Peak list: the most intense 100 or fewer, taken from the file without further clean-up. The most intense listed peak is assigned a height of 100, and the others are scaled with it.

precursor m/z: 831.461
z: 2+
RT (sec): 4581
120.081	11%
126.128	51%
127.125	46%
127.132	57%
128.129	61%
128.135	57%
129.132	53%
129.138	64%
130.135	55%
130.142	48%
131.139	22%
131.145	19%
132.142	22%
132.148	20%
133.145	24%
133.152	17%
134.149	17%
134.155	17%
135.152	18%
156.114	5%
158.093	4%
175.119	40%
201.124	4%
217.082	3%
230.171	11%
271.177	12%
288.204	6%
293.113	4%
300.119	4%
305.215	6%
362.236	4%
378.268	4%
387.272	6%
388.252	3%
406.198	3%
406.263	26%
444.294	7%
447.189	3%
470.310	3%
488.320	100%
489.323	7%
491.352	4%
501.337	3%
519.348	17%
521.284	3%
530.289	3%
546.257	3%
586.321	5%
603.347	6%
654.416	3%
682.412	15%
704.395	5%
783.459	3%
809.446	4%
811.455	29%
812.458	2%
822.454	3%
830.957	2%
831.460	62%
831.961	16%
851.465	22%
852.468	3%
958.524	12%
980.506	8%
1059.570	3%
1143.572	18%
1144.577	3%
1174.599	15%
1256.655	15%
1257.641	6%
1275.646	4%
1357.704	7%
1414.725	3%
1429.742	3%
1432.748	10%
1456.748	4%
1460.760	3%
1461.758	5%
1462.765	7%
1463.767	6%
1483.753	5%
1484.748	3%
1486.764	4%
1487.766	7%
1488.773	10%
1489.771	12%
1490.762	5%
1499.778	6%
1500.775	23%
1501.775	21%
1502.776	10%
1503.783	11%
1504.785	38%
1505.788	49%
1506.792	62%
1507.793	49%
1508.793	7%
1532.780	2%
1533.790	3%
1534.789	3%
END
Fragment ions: 175.119: y1, 288.204: y2, 387.272: y3, 488.320: y4, 603.347: y5, 704.395: y6, 851.465: y7, 980.506: y8, 1143.572: y9, 1256.655: y10, 406.263: b1, 519.348: b2, 682.412: b3, 811.455: b4, 958.524: b5, 1059.570: b6, 1174.599: b7, 1275.646: b8, 158.093: y1-NH3, 271.177: y2-NH3, 470.310: y4-H2O, 586.321: y5-NH3, 501.337: b2-H2O, 1257.641: b8-H2O, 378.268: a1, 491.352: a2, 654.416: a3, 783.459: a4, 822.454: precursor-H2O 2+, 831.460: precursor 2+, 201.124: int TV, 217.082: int TD, 293.113: int YE, 406.198: int IYE, 120.081: immonium F, 305.215: cleaved tag, 126.128: reporter, 127.125: reporter, 127.132: reporter, 128.129: reporter, 128.135: reporter, 129.132: reporter, 129.138: reporter, 130.135: reporter, 130.142: reporter, 131.139: reporter, 131.145: reporter, 132.142: reporter, 132.148: reporter, 133.145: reporter, 133.152: reporter, 134.149: reporter, 134.155: reporter, 135.152: reporter, 489.323: y4 13C, 812.458: b4 13C, 831.961: precursor 2+ 13C, 852.468: y7 13C, 1144.577: y9 13C
Sequence: [TMTpro]-TIYEFTDTVIR
Certainty: 99%
Also possible: -
Elemental formula: C70[13C]7H121N15[15N]2O23 | Explained intensity: 73% | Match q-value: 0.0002 | Source protein: [Pyruvate dehydrogenase (acetyl-transferring)] kinase isozyme 1, mitochondrial (Pdk1, Q8BFP9) | Protein's organism: Mus musculus | Order not fixed by the main ion series: none

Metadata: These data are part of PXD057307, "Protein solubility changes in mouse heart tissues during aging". Organism(s): Mus musculus. Conditions of this sample: material: heart tissue; fraction: 40. Protease: trypsin. How were the spectra acquired? On Q Exactive HF, using HCD.